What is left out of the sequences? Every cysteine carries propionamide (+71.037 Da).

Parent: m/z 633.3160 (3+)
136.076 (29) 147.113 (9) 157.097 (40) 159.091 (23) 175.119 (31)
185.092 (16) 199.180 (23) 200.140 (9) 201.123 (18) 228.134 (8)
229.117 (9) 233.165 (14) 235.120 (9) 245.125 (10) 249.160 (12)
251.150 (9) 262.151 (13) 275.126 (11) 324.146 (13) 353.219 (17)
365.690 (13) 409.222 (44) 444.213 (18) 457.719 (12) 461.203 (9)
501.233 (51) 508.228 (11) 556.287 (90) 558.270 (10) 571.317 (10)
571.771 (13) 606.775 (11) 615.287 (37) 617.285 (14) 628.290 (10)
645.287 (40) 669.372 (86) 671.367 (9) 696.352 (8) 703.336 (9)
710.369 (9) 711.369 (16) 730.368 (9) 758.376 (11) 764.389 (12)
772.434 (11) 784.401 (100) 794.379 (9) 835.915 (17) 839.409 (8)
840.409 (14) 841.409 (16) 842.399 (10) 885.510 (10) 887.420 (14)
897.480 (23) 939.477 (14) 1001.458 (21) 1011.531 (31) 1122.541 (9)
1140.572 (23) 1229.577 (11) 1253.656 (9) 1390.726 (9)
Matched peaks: 175.119 = y1 +R | 262.151 = y2 +S | 409.222 = y3 +F | 556.287 = y4 +F | 669.372 = y5 +L | 784.401 = y6 +D | 897.480 = y7 +L | 1011.531 = y8 +N | 1140.572 = y9 +E | 1253.656 = y10 +I | 1390.726 = y11 +H | 764.389 = y12^2 +H | 185.092 = b2 +SP | 508.228 = b4 +WH | 645.287 = b5 +H | 758.376 = b6 +I | 887.420 = b7 +E | 444.213 = b7^2 | 1001.458 = b8 +N | 501.233 = b8^2 | 1229.577 = b10 +LD | 615.287 = b10^2 | 245.125 = y2-NH3 | 1122.541 = y9-H2O | 606.775 = b10-NH3^2 | 157.097 = a2 | 200.140 = internal-NL-CO | 201.123 = internal-LD-CO | 228.134 = internal-NL | 229.117 = internal-LD | 251.150 = internal-HI | 275.126 = internal-HH | 324.146 = internal-WH | 461.203 = internal-WHH | 159.091 = Imm-W
ID: SPWHHIENLDLFFSR
Certainty: almost certain
PTMs: none
Chemical formula: C89H124N24O23
Calculated monoisotopic mass: 1896.9271 Da
Backbone bonds with an ion: 13 of 14
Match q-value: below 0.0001
Source protein: Autophagy-related protein 9A (ATG9A, Q7Z3C6)
Residues: 35-49
Order not shown by the fragments: S1-P2

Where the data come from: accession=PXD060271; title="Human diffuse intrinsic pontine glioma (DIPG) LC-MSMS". The sample was prepared from Homo sapiens. The protease used was trypsin. Setup: Q Exactive HF, HCD.